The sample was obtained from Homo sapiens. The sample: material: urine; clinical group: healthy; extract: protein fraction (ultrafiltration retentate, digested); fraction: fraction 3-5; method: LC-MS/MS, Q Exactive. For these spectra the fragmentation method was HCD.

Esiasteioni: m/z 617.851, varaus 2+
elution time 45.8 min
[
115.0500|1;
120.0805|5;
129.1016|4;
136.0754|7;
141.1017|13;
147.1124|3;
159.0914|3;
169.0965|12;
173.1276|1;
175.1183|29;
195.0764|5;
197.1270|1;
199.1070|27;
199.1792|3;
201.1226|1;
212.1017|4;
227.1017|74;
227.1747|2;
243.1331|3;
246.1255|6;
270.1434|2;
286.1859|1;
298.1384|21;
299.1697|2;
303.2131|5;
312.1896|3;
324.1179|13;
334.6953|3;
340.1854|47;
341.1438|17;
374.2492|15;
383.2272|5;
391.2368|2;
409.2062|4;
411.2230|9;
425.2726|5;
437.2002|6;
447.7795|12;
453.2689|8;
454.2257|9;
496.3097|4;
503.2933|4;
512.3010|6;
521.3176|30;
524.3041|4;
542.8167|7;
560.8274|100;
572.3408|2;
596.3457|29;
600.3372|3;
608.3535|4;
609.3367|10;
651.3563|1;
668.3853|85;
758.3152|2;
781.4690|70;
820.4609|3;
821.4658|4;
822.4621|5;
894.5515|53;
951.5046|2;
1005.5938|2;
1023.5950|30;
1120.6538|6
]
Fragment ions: 560.83 y9(2+), 668.39 y5, 227.10 internal PE, 781.47 y6, 894.55 y7, 340.19 internal PEL, 521.32 y4, 1023.60 y8, 175.12 y1, 199.11 internal PE-28, 341.14 b3, 374.25 y3, 447.78 y7(2+), 609.34 p-17(2+), 454.23 b4, 453.27 internal PELL, 512.30 y8(2+), 1120.65 y9, 120.08 F immonium, 303.21 y2, 212.10 b2, 503.29 y8-18(2+), 243.13 internal EL, 334.70 y5(2+), 600.34 internal PELLF, 199.18 internal LL-28, 227.17 internal LL, 391.24 y6(2+), 115.05 b1, 286.19 y2-17, 651.36 y5-17
Best hit: (carb)-APELLFFAKR
Reliability: 99%
Chemical formula: C59H91N15O14
Calculated monoisotopic mass: 1233.6870 Da
Share of listed intensity explained: 77%
Organism: Homo sapiens
Precursor neutral mass: 1233.687 Da